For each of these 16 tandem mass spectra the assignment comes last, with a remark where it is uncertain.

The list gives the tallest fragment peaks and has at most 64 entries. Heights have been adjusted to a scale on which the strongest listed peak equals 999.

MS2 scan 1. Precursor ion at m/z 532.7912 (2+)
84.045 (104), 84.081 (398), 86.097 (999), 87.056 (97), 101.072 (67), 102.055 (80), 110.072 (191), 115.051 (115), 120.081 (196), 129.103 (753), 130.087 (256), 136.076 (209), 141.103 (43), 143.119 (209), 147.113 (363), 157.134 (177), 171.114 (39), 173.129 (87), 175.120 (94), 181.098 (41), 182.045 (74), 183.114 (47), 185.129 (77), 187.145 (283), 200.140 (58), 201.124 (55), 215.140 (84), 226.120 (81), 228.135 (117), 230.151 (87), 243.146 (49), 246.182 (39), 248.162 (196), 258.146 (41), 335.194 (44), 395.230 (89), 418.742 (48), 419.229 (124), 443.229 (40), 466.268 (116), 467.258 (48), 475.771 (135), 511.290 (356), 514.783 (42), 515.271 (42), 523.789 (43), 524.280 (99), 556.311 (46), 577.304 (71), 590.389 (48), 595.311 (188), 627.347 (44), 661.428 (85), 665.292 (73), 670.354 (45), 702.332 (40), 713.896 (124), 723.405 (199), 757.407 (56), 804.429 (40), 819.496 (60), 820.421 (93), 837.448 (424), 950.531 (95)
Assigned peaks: y1 +K (147.113), y2 +T (248.162), y3 +F (395.230), y4 +A (466.268), y5 +E (595.311), y6 +K (723.405), y7 +N (837.448), y7++ (419.229), y8 +L (950.531), y8++ (475.771), y1-H2O (129.103), y1-NH3 (130.087), y2-H2O (230.151), y5-H2O (577.304), y7-NH3 (820.421), y8-NH3++ (467.258), internal LN-CO (200.140), internal LN (228.135), internal NK (243.146), internal KE (258.146), internal NKEA (443.229), imm(E-H2O) (84.045), imm(K-NH3) (84.081), imm(L/I) (86.097), imm(N) (87.056), imm(E) (102.055), imm(F) (120.081)
Assignment: [Acetyl]-ALNKEAFTK as its M+1 isotope
Est. probability: 90%
Cleavages seen: 8 of 8
Precursor neutral mass: 1063.568 Da (M+1 peak)

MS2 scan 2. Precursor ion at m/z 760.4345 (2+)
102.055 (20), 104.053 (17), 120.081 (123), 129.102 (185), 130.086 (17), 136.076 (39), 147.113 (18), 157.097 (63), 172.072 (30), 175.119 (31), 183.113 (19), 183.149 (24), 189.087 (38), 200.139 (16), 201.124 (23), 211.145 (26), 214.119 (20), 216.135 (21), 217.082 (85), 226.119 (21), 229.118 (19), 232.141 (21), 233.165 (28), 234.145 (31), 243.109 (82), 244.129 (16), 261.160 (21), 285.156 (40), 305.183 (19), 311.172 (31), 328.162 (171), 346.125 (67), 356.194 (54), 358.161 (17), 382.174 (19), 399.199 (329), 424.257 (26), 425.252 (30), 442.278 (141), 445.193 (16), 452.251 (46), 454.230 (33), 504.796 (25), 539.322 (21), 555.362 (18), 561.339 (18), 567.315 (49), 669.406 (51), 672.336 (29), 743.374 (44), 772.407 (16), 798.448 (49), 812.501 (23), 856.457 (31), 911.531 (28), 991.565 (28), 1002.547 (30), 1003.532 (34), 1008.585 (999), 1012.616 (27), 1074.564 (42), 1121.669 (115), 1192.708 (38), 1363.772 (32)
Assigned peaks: y1 +R (175.119), y2 +G (232.141), y4 +PI (442.278), y5 +I (555.362), y6 +N (669.406), y7 +E (798.448), y8 +L (911.531), y9 +P (1008.585), y9++ (504.796), y10 +L (1121.669), y10++ (561.339), y11 +A (1192.708), y4-NH3 (425.252), y9-NH3 (991.565), internal LP-CO (183.149), internal LP (211.145), internal PLEN (454.230), internal PLENI (567.315), imm(E) (102.055)
Assignment: [Acetyl]-IGN[Deamidated]ALPLENIPIGR
Est. probability: 75%
Competing matches: [Acetyl]-IGNALPLENIPIGR as its M+1 isotope, 15%
Precursor neutral mass: 1518.854 Da

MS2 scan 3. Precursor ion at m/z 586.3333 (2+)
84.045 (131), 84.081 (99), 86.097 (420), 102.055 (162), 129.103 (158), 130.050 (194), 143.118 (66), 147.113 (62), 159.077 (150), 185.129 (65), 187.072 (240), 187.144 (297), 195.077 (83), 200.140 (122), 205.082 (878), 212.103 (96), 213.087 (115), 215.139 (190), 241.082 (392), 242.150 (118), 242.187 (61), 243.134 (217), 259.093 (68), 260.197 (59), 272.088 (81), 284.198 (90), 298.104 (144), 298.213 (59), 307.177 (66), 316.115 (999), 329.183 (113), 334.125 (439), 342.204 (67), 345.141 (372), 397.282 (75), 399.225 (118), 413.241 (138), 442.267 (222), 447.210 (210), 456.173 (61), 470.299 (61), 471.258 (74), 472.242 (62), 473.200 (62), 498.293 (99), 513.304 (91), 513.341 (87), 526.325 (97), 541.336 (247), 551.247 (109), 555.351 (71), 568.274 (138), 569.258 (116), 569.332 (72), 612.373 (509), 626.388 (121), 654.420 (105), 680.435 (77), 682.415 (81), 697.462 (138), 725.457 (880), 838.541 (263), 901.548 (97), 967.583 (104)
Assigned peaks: none made
Assignment: none found
Precursor neutral mass: 1170.652 Da

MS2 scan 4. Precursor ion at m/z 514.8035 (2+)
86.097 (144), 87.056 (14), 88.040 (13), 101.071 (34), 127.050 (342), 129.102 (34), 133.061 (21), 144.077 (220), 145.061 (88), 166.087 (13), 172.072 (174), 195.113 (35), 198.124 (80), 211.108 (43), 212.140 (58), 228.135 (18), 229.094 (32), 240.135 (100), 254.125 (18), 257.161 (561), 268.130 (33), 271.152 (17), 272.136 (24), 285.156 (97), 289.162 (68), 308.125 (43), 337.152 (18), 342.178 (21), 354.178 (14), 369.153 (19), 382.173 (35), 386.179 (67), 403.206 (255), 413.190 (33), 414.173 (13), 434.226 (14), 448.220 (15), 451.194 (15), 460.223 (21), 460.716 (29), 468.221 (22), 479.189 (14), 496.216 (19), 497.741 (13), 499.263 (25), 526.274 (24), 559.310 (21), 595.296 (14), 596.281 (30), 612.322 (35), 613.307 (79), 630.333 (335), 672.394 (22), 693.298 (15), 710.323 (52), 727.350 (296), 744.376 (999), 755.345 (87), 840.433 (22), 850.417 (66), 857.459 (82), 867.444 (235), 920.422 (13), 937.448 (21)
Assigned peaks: none made
Assignment: unknown
Precursor neutral mass: 1027.592 Da

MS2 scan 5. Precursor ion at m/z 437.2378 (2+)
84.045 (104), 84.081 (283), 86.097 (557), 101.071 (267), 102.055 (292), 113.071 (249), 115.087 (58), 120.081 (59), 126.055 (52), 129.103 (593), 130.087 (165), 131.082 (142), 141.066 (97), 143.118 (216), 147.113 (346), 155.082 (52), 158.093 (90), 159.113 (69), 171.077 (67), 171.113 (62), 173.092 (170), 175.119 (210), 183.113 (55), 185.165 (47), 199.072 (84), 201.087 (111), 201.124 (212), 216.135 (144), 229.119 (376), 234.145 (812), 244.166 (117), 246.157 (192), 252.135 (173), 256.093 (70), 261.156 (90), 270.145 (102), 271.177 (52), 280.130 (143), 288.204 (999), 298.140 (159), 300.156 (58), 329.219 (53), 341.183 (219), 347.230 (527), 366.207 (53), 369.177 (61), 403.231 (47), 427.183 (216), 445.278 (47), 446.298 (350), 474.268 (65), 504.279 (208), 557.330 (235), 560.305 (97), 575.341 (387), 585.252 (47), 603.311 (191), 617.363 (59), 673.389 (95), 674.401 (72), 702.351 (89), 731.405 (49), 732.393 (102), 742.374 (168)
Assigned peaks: y1 +K (147.113), y2 +S (234.145), y3 +L (347.230), y4 +V (446.298), y5 +E (575.341), b2 +[Glu->pyro-Glu]-ES (199.072), b3 +V (298.140), b4 +E (427.183), y1-H2O (129.103), y1-NH3 (130.087), y2-H2O (216.135), y3-H2O (329.219), y5-H2O (557.330), b3-H2O (280.130), a1 (84.045), a2 (171.077), a3 (270.145), imm(K-NH3) (84.081), imm(L/I) (86.097), imm(E) (102.055)
Assignment: [Glu->pyro-Glu]-ESVEVLSK as its M+1 isotope
Est. probability: 90%
Cleavages seen: 6 of 7
Precursor neutral mass: 872.461 Da (M+1 peak)

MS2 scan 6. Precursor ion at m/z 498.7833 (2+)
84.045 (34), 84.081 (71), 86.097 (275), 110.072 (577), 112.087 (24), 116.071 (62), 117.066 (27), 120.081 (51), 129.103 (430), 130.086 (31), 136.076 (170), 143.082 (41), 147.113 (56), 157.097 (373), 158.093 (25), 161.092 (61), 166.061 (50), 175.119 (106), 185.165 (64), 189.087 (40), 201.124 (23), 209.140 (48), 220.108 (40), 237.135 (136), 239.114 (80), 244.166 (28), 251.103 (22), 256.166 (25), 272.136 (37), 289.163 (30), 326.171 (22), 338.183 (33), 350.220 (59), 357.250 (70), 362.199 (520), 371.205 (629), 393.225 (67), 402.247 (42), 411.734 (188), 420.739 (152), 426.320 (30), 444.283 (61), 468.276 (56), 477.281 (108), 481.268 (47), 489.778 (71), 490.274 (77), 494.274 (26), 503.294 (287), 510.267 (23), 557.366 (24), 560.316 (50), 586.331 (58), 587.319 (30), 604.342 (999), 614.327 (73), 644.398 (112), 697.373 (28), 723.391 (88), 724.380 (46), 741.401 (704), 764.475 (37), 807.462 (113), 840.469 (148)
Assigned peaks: y1 +R (175.119), y2 +N (289.163), y3 +L (402.247), y4 +T (503.294), y5 +T (604.342), y6 +H (741.401), y6++ (371.205), y7 +V (840.469), y7++ (420.739), y1-NH3 (158.093), y2-NH3 (272.136), y5-H2O (586.331), y5-NH3 (587.319), y6-H2O (723.391), y6-NH3 (724.380), y6-H2O++ (362.199), y7-H2O++ (411.734), precursor-NH3++ (489.778), internal VH-CO (209.140), internal VH (237.135), internal HT (239.114), internal VHT (338.183), imm(L/I) (86.097), imm(H) (110.072), imm(R-NH3) (112.087), precursor-NH3++ M+1 (490.274)
Assignment: [Acetyl]-IVHTTLNR as its M+1 isotope
Est. probability: 90%
Cleavages seen: 7 of 7
Precursor neutral mass: 995.552 Da (M+1 peak)

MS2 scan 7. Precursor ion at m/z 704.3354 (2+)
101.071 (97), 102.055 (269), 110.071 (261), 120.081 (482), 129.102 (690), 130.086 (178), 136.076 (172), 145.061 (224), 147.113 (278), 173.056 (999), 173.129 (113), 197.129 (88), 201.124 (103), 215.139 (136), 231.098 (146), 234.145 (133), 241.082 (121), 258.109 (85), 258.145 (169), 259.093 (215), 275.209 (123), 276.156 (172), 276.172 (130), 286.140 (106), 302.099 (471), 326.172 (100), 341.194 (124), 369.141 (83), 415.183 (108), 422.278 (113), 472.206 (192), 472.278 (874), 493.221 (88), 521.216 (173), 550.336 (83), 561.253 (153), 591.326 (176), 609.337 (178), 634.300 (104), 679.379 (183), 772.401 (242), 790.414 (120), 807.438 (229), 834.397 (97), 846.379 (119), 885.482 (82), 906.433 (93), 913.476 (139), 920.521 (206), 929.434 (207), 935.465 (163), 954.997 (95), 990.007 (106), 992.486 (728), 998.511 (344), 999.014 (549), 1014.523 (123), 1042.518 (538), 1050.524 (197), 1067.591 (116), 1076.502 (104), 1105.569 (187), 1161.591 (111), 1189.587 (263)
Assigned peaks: y1 +K (147.113), y2 +E (276.156), y4 +PV (472.278), y5 +H (609.337), y6 +Y (772.401), y7 +Y (935.465), y8 +G (992.486), y9 +L (1105.569), y1-H2O (129.102), y1-NH3 (130.086), y2-H2O (258.145), y5-H2O (591.326), internal PVE (326.172), internal GYYH (521.216), internal YYHP (561.253), imm(E) (102.055), imm(H) (110.071), imm(Y) (136.076)
Assignment: [Acetyl]-EELGYYHPVEK as its M+2 isotope
Est. probability: 90%
Cleavages seen: 8 of 10
Precursor neutral mass: 1406.656 Da (M+2 peak)

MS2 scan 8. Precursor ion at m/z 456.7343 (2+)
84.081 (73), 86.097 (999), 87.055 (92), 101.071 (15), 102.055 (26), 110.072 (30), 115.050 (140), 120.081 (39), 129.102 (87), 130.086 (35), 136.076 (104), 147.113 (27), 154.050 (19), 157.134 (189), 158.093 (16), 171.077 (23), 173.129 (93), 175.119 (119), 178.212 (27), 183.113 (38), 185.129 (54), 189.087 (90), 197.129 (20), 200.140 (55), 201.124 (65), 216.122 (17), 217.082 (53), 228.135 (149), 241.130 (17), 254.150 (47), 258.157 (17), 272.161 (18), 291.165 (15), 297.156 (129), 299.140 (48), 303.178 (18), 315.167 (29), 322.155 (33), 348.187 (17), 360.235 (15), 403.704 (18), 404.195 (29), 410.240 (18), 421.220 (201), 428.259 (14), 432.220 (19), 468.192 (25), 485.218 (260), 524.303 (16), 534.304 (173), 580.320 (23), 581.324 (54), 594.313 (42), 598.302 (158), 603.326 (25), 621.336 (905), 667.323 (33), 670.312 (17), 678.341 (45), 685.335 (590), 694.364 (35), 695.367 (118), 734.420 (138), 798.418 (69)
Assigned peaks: y1 +R (175.119), y2 +M[Oxidation] (322.155), y3 +Y (485.218), y4 +L (598.302), y5 +S (685.335), y6 +I (798.418), y1-NH3 (158.093), y2-CH4SO (258.157), y3-CH4SO (421.220), y3-NH3 (468.192), y4-CH4SO (534.304), y5-CH4SO (621.336), y5-H2O (667.323), y6-CH4SO (734.420), imm(L/I) (86.097), imm(Y) (136.076)
Assignment: [Acetyl]-AISLYM[Oxidation]R as its M+1 isotope
Est. probability: 90%
Cleavages seen: 6 of 6
Precursor neutral mass: 911.454 Da (M+1 peak)

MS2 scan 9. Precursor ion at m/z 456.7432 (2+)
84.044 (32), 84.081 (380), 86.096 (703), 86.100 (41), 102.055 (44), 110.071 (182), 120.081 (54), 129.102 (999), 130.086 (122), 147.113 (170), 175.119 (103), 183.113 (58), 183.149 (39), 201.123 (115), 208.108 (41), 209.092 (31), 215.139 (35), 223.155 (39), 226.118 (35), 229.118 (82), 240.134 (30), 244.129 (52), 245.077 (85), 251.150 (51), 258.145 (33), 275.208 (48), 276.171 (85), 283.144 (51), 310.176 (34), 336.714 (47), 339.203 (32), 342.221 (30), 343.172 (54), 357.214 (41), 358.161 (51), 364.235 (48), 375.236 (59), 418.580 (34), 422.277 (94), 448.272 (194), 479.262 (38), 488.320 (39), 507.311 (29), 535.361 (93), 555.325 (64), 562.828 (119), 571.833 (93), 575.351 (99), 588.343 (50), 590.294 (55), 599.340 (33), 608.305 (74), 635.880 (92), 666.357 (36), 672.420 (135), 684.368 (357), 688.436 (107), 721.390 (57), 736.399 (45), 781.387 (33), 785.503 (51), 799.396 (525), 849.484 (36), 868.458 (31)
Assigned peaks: y1 +K (147.113), y2 +Y (310.176), y5 +INF (684.368), y6 +N[Deamidated] (799.396), b2 +LN[Deamidated] (229.118), y1-H2O (129.102), y1-NH3 (130.086), a2 (201.123), imm(K-NH3) (84.081), imm(L/I) (86.096), imm(F) (120.081)
Assignment: LN[Deamidated]INFYK
Est. probability: 99%
Cleavages seen: 4 of 6
Precursor neutral mass: 911.472 Da

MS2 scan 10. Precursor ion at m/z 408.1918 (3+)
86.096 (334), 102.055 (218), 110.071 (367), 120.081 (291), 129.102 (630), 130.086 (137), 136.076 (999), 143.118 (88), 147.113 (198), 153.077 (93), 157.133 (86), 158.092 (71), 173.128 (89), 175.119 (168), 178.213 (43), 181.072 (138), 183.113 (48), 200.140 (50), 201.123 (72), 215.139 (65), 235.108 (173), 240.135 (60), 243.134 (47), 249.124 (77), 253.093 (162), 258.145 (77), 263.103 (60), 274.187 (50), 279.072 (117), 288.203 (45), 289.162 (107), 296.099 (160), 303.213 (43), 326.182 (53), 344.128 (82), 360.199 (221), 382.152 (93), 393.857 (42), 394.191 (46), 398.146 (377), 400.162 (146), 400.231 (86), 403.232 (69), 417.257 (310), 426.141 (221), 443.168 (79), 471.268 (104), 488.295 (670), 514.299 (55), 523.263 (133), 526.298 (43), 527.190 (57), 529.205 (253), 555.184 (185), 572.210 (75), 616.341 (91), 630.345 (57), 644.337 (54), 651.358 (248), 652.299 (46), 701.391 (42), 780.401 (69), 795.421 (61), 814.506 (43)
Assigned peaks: y1 +K (147.113), y2 +R (303.213), y3 +N (417.257), y4 +A (488.295), y5 +Y (651.358), y5++ (326.182), y6 +E (780.401), y1-H2O (129.102), y1-NH3 (130.086), y3-NH3 (400.231), y4-NH3 (471.268), imm(E) (102.055), imm(H) (110.071), imm(F) (120.081), imm(Y) (136.076)
Assignment: [Acetyl]-HDFEYANRK as its M+1 isotope
Est. probability: 90%
Cleavages seen: 6 of 8
Precursor neutral mass: 1221.554 Da (M+1 peak)

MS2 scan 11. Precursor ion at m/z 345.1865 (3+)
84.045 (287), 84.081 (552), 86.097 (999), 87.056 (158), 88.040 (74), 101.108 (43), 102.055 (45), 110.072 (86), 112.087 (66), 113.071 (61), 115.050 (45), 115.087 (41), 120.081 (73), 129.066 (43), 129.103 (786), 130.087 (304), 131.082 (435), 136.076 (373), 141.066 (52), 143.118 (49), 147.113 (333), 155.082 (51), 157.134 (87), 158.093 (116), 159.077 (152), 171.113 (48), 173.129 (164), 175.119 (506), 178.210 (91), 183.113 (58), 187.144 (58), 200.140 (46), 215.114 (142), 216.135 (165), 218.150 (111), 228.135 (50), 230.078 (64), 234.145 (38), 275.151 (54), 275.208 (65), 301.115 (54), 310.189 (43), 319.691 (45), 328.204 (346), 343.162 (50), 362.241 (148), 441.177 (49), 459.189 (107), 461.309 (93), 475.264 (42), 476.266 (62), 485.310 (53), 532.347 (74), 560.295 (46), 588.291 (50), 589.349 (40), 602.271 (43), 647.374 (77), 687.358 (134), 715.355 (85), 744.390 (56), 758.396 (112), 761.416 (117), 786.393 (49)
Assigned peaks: y1 +R (175.119), b1 +[Acetyl]-K (171.113), b3++ +SG (158.093), b4++ +N (215.114), y3-NH3 (328.204), a1 (143.118), imm(K-NH3) (84.081), imm(L/I) (86.097), imm(N) (87.056), imm(K) (101.108), imm(R-NH3) (112.087)
Assignment: [Acetyl]-KSGNLM[Oxidation]IGR
Est. probability: 95%
Cleavages seen: 4 of 8
Precursor neutral mass: 1032.538 Da

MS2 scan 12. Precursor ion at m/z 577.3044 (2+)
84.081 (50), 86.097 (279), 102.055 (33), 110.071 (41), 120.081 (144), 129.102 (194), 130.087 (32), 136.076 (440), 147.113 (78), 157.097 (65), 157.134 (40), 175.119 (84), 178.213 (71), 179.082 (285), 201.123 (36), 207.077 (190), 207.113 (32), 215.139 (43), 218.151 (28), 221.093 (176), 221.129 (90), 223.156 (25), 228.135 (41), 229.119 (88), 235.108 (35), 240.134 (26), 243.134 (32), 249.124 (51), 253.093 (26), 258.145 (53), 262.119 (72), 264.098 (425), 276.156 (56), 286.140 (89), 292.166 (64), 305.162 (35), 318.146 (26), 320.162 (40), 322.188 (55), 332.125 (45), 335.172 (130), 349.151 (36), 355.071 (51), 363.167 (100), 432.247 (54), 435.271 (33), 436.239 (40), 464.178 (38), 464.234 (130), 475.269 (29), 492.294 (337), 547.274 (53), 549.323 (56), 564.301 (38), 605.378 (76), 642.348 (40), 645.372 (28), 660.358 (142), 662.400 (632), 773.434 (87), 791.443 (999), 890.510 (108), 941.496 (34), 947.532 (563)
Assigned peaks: y1 +R (175.119), y2 +F (322.188), y3 +L (435.271), y4 +G (492.294), y5 +I (605.378), y6 +G (662.400), y7 +E (791.443), y8 +V (890.510), y9 +G (947.532), y2-NH3 (305.162), y4-NH3 (475.269), y6-NH3 (645.372), y7-H2O (773.434), a2 (235.108), internal GV-CO (129.102), internal GV (157.097), internal VE-CO (201.123), internal GIG (228.135), internal VE (229.119), internal GVE (286.140), imm(L/I) (86.097), imm(E) (102.055), imm(F) (120.081), imm(Y) (136.076)
Assignment: [Acetyl]-YGVEGIGLFR as its M+1 isotope
Est. probability: 99%
Cleavages seen: 9 of 9
Precursor neutral mass: 1152.594 Da (M+1 peak)

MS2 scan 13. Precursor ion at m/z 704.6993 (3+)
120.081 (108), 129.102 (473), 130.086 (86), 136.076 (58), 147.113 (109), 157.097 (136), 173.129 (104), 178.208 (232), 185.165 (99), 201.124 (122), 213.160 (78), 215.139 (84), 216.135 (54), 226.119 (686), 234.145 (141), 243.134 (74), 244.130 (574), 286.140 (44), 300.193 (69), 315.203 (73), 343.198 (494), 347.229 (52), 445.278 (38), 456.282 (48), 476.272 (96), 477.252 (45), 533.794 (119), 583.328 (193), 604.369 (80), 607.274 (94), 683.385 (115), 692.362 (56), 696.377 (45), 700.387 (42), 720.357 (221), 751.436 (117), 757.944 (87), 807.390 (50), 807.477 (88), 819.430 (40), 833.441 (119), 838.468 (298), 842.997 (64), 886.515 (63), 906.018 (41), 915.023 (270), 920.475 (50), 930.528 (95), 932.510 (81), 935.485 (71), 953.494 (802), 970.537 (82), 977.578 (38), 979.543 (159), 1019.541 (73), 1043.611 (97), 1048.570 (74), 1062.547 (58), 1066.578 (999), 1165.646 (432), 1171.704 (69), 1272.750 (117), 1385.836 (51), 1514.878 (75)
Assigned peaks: none made
Assignment: unidentified
Precursor neutral mass: 2111.076 Da

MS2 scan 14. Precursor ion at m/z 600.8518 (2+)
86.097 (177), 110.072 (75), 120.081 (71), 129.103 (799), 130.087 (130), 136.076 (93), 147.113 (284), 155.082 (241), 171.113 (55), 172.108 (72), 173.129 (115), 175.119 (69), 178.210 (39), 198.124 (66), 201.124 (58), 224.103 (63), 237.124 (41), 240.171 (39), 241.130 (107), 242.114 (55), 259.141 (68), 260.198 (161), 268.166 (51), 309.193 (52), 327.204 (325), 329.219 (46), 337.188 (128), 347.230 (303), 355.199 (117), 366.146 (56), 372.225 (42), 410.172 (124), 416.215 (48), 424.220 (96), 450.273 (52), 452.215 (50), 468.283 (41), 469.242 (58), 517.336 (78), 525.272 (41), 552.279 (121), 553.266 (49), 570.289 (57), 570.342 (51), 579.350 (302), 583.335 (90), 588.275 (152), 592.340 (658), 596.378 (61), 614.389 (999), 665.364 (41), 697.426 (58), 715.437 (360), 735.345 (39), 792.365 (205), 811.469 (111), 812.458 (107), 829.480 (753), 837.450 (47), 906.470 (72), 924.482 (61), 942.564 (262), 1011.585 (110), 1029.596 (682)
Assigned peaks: none made
Assignment: unknown
Precursor neutral mass: 1199.689 Da

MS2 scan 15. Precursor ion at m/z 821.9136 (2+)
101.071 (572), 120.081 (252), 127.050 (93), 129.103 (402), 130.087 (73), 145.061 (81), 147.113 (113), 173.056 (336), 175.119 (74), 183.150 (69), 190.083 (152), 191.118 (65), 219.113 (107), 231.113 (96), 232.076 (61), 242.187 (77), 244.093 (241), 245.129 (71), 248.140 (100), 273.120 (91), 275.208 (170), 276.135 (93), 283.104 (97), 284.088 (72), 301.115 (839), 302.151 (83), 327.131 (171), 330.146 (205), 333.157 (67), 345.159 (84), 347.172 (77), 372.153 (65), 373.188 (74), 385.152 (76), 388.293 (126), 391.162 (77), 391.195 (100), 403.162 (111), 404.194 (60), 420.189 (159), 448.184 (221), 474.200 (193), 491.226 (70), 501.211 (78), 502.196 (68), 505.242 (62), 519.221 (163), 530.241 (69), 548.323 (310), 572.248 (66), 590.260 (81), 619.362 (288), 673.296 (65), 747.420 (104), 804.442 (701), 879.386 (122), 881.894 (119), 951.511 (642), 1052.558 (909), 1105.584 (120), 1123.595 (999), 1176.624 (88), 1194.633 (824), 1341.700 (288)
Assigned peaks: y1 +K (147.113), y2 +K (275.208), y3 +L (388.293), y4 +C[Carbamidomethyl] (548.323), y5 +A (619.362), y6 +Q (747.420), y7 +G (804.442), y8 +F (951.511), y9 +T (1052.558), y10 +A (1123.595), y11 +A (1194.633), y12 +F (1341.700), b2 +GD (173.056), b3 +Q (301.115), b4 +F (448.184), b5 +A (519.221), b6 +A (590.260), y1-H2O (129.103), y1-NH3 (130.087), y10-H2O (1105.584), y11-H2O (1176.624), b3-H2O (283.104), b3-NH3 (284.088), b5-H2O (501.211), b5-NH3 (502.196), b6-H2O (572.248), b7-H2O (673.296), a2 (145.061), a3 (273.120), a4 (420.189), a5 (491.226), internal FA-CO (191.118), internal FA (219.113), internal AC[Carbamidomethyl] (232.076), internal LK (242.187), internal DQ (244.093), internal QF-CO (248.140), internal QF (276.135), internal FGQ (333.157), internal AC[Carbamidomethyl]L (345.159), internal QFA (347.172), internal DQF (391.162), internal FAAT (391.195), internal FGQA (404.194), imm(Q) (101.071), imm(F) (120.081)
Assignment: GDQFAATFGQAC[Carbamidomethyl]LKK as its M+1 isotope
Est. probability: 90%
Cleavages seen: 13 of 14
Precursor neutral mass: 1641.813 Da (M+1 peak)

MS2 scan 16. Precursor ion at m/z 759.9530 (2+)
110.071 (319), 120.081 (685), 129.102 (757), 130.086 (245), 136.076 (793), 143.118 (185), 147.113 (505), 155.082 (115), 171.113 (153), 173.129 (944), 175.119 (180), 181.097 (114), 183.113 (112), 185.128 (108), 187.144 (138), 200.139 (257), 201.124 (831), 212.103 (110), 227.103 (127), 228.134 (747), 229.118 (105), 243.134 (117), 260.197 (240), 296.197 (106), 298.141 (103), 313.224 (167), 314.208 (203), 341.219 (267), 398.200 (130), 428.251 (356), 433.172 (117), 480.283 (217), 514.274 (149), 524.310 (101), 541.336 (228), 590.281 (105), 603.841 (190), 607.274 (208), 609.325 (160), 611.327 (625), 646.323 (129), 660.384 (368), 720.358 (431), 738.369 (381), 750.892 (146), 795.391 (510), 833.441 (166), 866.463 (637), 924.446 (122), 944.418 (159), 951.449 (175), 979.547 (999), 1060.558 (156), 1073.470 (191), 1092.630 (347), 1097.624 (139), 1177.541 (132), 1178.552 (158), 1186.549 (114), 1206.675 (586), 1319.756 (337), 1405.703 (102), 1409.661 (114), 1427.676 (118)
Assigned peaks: none made
Assignment: no confident match
Precursor neutral mass: 1517.891 Da

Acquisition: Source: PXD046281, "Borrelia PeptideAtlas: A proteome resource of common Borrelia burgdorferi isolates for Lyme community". The sample was obtained from Borreliella burgdorferi. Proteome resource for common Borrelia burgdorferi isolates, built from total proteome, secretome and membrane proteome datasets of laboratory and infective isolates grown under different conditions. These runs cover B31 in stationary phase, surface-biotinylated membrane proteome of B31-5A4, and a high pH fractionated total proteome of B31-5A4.